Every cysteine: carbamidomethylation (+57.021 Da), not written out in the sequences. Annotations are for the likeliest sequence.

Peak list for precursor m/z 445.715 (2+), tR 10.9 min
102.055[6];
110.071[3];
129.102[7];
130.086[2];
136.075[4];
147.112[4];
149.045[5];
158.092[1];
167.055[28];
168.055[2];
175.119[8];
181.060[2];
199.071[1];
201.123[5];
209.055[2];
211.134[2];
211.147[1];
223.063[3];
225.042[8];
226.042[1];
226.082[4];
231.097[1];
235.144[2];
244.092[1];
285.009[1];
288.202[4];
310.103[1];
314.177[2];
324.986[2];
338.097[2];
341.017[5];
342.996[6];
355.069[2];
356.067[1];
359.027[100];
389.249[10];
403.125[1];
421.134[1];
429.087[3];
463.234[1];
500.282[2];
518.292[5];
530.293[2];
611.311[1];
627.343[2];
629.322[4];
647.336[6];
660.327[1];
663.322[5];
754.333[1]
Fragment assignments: 175.119 y1+; 288.202 y2+; 389.249 y3+; 518.292 y4+; 647.336 y5+; 244.092 b2+; 158.092 y1-NH3+; 500.282 y4-H2O+; 629.322 y5-H2O+; 226.082 b2-H2O+; 102.055 a1+
Candidate sequences:
- ENEETLR	99%
Molecular formula: C35H59N11O16; Monoisotopic mass: 889.4141 Da; Explained intensity: 19%; Backbone bonds with an ion: 5 of 6; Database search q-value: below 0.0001; Residues the ladder does not order: E1-N2

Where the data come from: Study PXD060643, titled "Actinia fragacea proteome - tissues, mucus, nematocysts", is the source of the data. This one is from Actinia fragacea. Conditions of this sample: material: nematocysts; extract: SDT buffer protein extract, trypsin digest. enzyme=trypsin. Source instrument: Q Exactive HF.